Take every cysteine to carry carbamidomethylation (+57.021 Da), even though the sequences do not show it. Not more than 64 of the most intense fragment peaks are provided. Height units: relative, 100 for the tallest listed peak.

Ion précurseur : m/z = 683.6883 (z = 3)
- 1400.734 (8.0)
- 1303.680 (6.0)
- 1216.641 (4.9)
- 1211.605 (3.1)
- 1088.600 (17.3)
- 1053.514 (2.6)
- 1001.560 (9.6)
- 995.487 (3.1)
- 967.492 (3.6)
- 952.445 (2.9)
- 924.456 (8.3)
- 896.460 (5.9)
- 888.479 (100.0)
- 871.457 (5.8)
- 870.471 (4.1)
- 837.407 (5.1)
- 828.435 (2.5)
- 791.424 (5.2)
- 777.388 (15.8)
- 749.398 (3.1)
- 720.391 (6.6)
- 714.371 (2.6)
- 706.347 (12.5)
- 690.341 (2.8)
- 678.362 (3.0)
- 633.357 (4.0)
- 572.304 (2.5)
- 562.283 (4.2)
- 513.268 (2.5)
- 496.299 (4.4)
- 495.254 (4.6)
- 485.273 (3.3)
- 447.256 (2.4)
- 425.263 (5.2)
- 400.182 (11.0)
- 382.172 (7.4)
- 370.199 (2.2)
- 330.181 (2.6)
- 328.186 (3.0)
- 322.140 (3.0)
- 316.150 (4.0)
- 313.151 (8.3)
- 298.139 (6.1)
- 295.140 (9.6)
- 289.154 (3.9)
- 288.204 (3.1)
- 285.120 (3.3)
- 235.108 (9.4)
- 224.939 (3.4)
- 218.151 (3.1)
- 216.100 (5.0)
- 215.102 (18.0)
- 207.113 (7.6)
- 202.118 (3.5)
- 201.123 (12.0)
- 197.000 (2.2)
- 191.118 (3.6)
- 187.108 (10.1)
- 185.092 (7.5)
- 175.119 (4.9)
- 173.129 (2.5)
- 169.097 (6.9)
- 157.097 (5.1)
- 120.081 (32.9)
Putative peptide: VDLSFSPSQSLPASHAHLR
ID confidence: 99%
Calculated mass: 2048.0439 Da
Precursor error: -0.4 ppm
Share of listed intensity explained: 77%
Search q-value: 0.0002
Taxon: Homo sapiens
Identified fragments: 175.12 (y1) | 288.20 (y2) | 425.26 (y3) | 496.30 (y4) | 633.36 (y5) | 720.39 (y6) | 791.42 (y7) | 888.48 (y8) | 1001.56 (y9) | 1088.60 (y10) | 1216.64 (y11) | 1303.68 (y12) | 1400.73 (y13) | 215.10 (b2) | 328.19 (b3) | 562.28 (b5) | 777.39 (b15^2+) | 870.47 (y8-H2O) | 871.46 (y8-NH3) | 187.11 (a2) | 157.10 (int(SP-CO)) | 169.10 (int(PA)) | 173.13 (int(LS-CO)) | 185.09 (int(SP)) | 201.12 (int(LS)) | 207.11 (int(SF-CO)) | 216.10 (int(SQ)) | 235.11 (int(SF)) | 295.14 (int(PSQ-H2O)) | 298.14 (int(DLS-H2O)) | 313.15 (int(PSQ)) | 316.15 (int(DLS)) | 322.14 (int(SFS)) | 400.18 (int(SPSQ)) | 513.27 (int(PSQSL)) | 120.08 (imm. F)
Likely co-fragmented peptide: RLYGSEAFATDFQDSAAAK (3+), giving 218.15 (y2) | 447.26 (y5) | 690.34 (y7) | 706.35 (b6) | 837.41 (y8) | 924.46 (b8)

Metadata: In terms of species, the sample is from Homo sapiens. Recorded for this sample: material: serum; clinical group: HLA-conferred type 1 diabetes risk; time: time of delivery. Cleavage enzyme: trypsin. The instrument in this experiment was Q Exactive HF; ions were fragmented by HCD.